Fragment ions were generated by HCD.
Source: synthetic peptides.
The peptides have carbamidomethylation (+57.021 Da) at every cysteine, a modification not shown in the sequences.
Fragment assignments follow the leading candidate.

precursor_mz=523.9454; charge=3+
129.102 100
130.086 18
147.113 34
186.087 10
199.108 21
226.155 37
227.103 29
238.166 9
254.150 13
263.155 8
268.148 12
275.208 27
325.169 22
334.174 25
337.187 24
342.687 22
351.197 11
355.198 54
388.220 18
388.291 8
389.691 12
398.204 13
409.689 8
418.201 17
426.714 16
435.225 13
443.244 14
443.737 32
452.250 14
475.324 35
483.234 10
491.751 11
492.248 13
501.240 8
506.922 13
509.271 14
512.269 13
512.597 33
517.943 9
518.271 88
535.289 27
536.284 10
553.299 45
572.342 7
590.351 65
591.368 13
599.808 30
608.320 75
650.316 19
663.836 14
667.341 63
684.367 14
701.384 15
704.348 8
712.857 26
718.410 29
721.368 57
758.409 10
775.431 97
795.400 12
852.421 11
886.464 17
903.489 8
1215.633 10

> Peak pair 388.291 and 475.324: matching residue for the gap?
Gap of 87.033 observed, consistent with residue mass 87.032 for serine (S).

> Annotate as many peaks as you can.
y1-H2O at 129.102; y1-NH3 at 130.086; y1 at 147.113; internal-QG at 186.087; internal-PT at 199.108; b2 at 226.155; internal-PE at 227.103; y4 2+ at 238.166; b5-H2O 2+ at 268.148; y2 at 275.208; b6-H2O 2+ at 325.169; b6 2+ at 334.174; b3-H2O at 337.187; y6-NH3 2+ at 351.197; b3 at 355.198; y7 2+ at 388.220; y3 at 388.291; b7-NH3 2+ at 389.691; b7 2+ at 398.204; b8-NH3 2+ at 418.201; b8 2+ at 426.714; b4-NH3 at 435.225; y8-H2O 2+ at 443.244; y8-NH3 2+ at 443.737; b4 at 452.250; y4 at 475.324; y9 2+ at 509.271; prec-H2O 3+ at 517.943; prec-NH3 3+ at 518.271; b5-H2O at 535.289; b5 at 553.299; y5-H2O at 572.342; y5 at 590.351; y11-NH3 2+ at 599.808; y11 2+ at 608.320; b6-NH3 at 650.316; y12-H2O 2+ at 663.836; b6 at 667.341; y6-NH3 at 701.384; y13-NH3 2+ at 712.857; y6 at 718.410; y13 2+ at 721.368; y7-NH3 at 758.409; y7 at 775.431; b7 at 795.400; b8 at 852.421; y8-NH3 at 886.464; y8 at 903.489; y11 at 1215.633

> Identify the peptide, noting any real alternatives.
KPEPTNQGQDSLKK
Assignment confidence: 0.99

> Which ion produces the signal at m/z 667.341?
The annotation at m/z 667.341 is b6, which stands for the first 6 residues (KPEPTN), charge 1+.

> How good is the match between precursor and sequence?
The m/z should be 523.9459 in theory, so the error is -0.9 ppm.